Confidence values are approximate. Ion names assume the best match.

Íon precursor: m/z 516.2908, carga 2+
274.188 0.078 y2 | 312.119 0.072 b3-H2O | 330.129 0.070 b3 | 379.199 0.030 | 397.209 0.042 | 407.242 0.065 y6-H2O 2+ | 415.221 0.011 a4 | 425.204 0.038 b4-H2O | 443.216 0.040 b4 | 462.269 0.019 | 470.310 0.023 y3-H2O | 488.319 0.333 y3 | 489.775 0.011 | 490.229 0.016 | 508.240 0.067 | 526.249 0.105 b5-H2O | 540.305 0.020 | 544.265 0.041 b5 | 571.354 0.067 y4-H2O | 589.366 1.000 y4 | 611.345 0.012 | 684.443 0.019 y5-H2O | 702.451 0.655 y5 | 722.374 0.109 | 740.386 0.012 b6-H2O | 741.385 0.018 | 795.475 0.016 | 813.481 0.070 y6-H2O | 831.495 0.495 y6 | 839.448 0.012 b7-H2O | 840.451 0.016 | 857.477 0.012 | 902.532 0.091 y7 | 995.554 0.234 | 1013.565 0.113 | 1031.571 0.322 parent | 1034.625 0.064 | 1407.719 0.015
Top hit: EAELTK[hydroxyisobutyryl]VR
ID confidence: 90%
Chemical formula: C44H78N12O16 | Calculated monoisotopic mass: 1030.5659 Da | Error: +1.1 ppm | Share of listed intensity explained: 82% | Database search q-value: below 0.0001 | Neutral mass: 1030.567 Da | Order not fixed by the main ion series: V7-R8

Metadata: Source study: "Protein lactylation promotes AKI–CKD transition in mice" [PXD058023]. The sample under study is from Mus musculus. The sample: material: kidney. enzyme=trypsin. The experiment used timsTOF Pro as its mass spectrometer. These are deconvoluted peaks, so an ion of higher charge, the precursor included, can appear at its 1+ m/z.